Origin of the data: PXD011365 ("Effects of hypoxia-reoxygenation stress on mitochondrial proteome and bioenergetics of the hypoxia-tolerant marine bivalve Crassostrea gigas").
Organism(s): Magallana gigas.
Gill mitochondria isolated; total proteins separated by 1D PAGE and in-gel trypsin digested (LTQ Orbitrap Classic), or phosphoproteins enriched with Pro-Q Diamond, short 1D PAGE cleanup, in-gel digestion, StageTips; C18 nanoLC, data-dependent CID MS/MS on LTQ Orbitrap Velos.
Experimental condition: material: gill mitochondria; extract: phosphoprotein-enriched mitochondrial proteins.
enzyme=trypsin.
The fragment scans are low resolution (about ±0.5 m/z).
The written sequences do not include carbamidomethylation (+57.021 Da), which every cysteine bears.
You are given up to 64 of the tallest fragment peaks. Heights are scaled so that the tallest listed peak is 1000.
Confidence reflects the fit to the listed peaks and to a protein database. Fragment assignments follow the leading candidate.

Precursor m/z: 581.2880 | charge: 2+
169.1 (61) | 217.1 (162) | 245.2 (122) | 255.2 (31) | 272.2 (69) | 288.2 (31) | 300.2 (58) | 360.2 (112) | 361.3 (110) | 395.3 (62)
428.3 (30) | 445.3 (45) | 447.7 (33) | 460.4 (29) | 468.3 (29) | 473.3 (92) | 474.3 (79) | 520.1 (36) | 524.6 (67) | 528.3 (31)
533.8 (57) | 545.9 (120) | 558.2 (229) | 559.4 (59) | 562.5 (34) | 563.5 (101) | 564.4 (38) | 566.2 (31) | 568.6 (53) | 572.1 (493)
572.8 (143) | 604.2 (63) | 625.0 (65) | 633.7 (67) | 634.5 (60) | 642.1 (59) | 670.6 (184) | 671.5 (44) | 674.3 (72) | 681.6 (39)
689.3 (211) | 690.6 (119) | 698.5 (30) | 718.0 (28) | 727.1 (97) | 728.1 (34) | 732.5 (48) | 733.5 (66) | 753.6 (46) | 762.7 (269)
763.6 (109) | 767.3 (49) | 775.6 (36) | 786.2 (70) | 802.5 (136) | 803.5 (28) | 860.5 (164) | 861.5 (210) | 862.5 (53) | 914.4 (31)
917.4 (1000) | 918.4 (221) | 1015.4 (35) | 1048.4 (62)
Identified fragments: a2 217.1; b2 245.2; b3 360.2; y3 395.3; b4 473.3; y4 558.2; y4 isotope 559.4; parent-H2O²⁺ 572.1; b5 604.2; y5 689.3; b6 767.3; y6 802.5; y6 isotope 803.5; b7 914.4; y7 917.4; y7 isotope 918.4; b8 1015.4; y8 1048.4
Assignment: LMDLMYFTK
Confidence: 0.99
Chemical formula: C54H84N10O14S2; Mass error: +0.4 ppm; Intensity explained: 49%; Bond coverage: 8 of 8; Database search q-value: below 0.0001; Residues whose order the peaks leave open: none